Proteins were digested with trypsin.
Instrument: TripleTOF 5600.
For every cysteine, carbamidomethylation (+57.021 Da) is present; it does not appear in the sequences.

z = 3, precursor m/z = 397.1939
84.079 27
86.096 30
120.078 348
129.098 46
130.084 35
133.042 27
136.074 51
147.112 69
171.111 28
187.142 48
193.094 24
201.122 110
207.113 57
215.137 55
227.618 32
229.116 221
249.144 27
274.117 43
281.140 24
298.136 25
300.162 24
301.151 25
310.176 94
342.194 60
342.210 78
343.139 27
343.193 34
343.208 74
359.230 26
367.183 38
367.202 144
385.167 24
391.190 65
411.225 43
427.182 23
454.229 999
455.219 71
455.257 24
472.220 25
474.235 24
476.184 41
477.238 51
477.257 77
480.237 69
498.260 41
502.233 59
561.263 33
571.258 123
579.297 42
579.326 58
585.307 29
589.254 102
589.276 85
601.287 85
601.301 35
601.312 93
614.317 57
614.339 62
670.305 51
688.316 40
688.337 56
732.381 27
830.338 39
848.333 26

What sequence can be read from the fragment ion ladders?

The 3+ precursor at m/z 397.1939 corresponds to a neutral mass of 1188.560 Da.

Reading the y ions from the C-terminus, with water plus a proton (19.018) as the start:
y1 147.112: +128.094 = K
y2 310.176: +163.064 = Y
y3 367.202: +57.026 = G
y4 454.229: +87.027 = S
y5 601.301: +147.072 = F
y6 688.337: +87.036 = S
From the last y ion to the intact peptide (MH+): 501.23 = a gap, left open

b ions: N-terminus first, starting mass one proton (1.007):
b2 229.116: +228.109 = a gap (could be D + L/I, or E + V, or M + P, in either order)
b4 502.233: +273.117 = a gap (could be C(+57.02) + L/I, or S + W, in either order)
b5 589.276: +87.043 = S

Together the steps give {228.109}{273.117}SFSGYK, with each open stretch written as its mass.

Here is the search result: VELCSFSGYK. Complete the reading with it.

228.109: VE, 228.111 by calculation
273.117: LC[Carbamidomethyl], 273.115 by calculation
Peptide mass: 1188.549 Da (calculated).

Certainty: 90%
Assigned peaks: y1 (147.11), y2 (310.18), y3 (367.20), y4 (454.23), y4^2 (227.62), y5 (601.30), y5^2 (301.15), y6 (688.34), b2 (229.12), b4 (502.23), b5 (589.28), y1-17 (130.08), y7-18 (830.34), y8-18^2 (472.22), b5-18 (571.26), a2 (201.12), a4 (474.24), precursor-18^3 (391.19), imm. L/I (86.10), imm. C(cam) (133.04), imm. Y (136.07)